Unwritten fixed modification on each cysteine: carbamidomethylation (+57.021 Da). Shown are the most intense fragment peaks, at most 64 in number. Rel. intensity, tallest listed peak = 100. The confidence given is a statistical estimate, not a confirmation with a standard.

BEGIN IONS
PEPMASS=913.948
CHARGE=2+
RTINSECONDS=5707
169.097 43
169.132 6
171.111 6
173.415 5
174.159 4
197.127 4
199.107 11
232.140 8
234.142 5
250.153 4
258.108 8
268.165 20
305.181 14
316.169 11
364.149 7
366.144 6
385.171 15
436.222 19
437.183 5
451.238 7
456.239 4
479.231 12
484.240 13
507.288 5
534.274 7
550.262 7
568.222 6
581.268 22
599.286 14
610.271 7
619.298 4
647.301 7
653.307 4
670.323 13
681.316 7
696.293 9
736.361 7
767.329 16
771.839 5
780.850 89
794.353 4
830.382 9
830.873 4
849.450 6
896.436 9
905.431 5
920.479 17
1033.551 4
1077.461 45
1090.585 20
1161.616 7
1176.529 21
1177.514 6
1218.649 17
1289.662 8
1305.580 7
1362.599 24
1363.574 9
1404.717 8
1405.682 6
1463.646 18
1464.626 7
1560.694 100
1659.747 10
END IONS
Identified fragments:
1090.585 y10
1218.649 y12
920.479 y8
1404.717 y14
258.108 b3-H2O
1289.662 y13
736.361 y6
1161.616 y11
849.450 y7
905.431 precursor-NH3 2+
507.288 y4
1033.551 y9
First choice: SSTFDAGAGIALNDNFVK, 90%
Modifications: none | Elemental formula: C80H123N21O28 | Monoisotopic mass: 1825.8846 Da | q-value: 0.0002 | Precursor neutral mass: 1825.881 Da | Specificity: one end was not made by the enzyme

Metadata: The biological material was derived from Cricetulus griseus. Experimental condition: strain: CHO-K1 (monoclonal antibody producing); material: cells; medium: SFM-II; treatment: 37 °C (no shift). The enzyme used for digestion was trypsin. Tandem mass spectra were obtained on Orbitrap Eclipse by means of HCD fragmentation.